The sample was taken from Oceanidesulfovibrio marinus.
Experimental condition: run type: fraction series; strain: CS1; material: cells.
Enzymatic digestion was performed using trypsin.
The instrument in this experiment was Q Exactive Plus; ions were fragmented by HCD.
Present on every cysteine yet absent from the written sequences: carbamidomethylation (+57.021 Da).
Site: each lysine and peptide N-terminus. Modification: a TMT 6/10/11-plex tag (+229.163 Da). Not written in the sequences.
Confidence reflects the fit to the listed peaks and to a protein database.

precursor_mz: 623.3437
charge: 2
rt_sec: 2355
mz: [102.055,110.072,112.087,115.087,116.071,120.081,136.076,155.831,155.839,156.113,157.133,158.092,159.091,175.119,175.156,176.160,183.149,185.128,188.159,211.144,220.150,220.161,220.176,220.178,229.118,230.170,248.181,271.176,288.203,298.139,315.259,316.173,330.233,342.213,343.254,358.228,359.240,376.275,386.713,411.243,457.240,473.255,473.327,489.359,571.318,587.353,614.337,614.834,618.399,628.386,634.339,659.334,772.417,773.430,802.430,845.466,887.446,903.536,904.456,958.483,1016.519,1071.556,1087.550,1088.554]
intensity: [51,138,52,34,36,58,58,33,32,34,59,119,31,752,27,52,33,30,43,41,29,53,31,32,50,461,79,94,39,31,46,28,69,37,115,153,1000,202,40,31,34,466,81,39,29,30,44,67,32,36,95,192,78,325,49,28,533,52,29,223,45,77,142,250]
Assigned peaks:
y1: 175.119
y2: 288.203
y3: 359.240
y5: 587.353
y6: 773.430
b1: 358.228
b2: 473.255
b3: 659.334
b4: 772.417
b5: 887.446
b6: 958.483
b7: 1071.556
y1-NH3: 158.092
y2-NH3: 271.176
y3-NH3: 342.213
y4-NH3: 457.240
a1: 330.233
precursor-H2O++: 614.337
precursor-NH3++: 614.834
int(AI-CO): 157.133
int(AI): 185.128
int(ID): 229.118
immonium R-NH3: 112.087
immonium W: 159.091
tag ion: 230.170
Hits: {"QDWIDAIR": "almost certain, 99%"}
PTMs: only the fixed ones
Elemental formula: C53[13C]4H89N14[15N]O16
Precursor mass error: +1.0 ppm
Bond coverage: 7 of 7
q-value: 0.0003
Source protein: Choline dehydrogenase (betA, A0ABX6NM91)
Protein's organism: Oceanidesulfovibrio marinus
Stretches of unproven order: none